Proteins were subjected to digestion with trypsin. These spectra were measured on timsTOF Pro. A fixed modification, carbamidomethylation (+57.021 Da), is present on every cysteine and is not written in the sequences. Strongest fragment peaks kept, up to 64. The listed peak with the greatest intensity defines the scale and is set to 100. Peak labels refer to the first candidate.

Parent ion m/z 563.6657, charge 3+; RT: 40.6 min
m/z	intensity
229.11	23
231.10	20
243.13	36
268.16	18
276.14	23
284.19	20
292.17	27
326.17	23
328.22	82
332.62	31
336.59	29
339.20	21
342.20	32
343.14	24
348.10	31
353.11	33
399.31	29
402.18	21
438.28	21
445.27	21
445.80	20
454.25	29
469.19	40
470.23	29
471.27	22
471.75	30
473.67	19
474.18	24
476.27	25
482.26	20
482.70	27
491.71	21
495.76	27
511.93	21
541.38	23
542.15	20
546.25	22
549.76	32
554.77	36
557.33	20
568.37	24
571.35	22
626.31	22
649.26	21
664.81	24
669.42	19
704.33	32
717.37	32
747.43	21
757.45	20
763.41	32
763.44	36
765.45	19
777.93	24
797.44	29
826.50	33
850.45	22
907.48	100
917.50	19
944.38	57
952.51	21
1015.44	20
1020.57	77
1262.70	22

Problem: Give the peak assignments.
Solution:
284.19: int. IIG
326.17: int. PEV
328.22: b3
342.20: int. LVE
438.28: y3
454.25: y8²⁺
669.42: b6
763.44: y6
850.45: y7
907.48: y8
1020.57: y9
1262.70: y11

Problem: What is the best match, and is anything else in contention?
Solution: TLLVEIIGSPEVYKK
Certainty: 0.99

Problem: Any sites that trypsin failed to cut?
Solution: The count is 1, after K14.

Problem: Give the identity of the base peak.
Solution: What appears at m/z 907.48 is y8, namely the last 8 residues (GSPEVYKK), charge 1+.

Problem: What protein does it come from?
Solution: Ferritin-like superfamily protein (CCNA_03593, A0A0H3CDI1), residues 169 to 183.